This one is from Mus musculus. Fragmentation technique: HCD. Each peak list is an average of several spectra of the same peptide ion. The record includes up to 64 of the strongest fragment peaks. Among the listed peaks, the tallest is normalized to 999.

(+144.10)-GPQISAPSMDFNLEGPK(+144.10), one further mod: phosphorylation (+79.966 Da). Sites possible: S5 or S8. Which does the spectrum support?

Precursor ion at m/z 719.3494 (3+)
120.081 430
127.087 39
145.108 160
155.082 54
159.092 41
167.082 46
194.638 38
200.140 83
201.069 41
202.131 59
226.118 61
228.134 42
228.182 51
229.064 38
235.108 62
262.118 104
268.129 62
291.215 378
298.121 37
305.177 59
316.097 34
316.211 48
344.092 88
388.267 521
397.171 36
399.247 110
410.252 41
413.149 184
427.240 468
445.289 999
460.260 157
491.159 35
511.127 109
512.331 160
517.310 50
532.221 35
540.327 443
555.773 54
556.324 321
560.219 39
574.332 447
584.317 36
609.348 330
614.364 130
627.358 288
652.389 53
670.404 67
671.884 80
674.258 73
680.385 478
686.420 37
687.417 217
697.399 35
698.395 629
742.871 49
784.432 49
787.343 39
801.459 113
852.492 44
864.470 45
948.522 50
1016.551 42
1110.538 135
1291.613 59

The observation of b(5) at 627.358 and b(6) at 698.395 is consistent with S8 and inconsistent with S5. The modification is placed on S8, which gives (+144.10)-GPQISAPS(+79.97)MDFNLEGPK(+144.10).

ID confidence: 99%
Assigned peaks:
Imm-F	120.081
int. GP-CO	127.087
cleaved tag	145.108
int. GP	155.082
y(2)(2+)	194.638
int. NL-CO	200.140
b(1)	202.131
int. PQ	226.118
int. NL	228.134
int. FN	262.118
y(1)	291.215
y(2)	388.267
a(3)	399.247
b(3)	427.240
y(3)	445.289
int. PS(+79.97)MD	511.127
a(4)	512.331
b(4)	540.327
y(4)-H2O	556.324
y(4)	574.332
b(5)-H2O	609.348
b(5)	627.358
a(6)	670.404
b(6)-H2O	680.385
y(5)	687.417
b(6)	698.395
y(6)-NH3	784.432
y(6)	801.459
b(8)-H3PO4	864.470
y(7)	948.522
b(10)-H3PO4	1110.538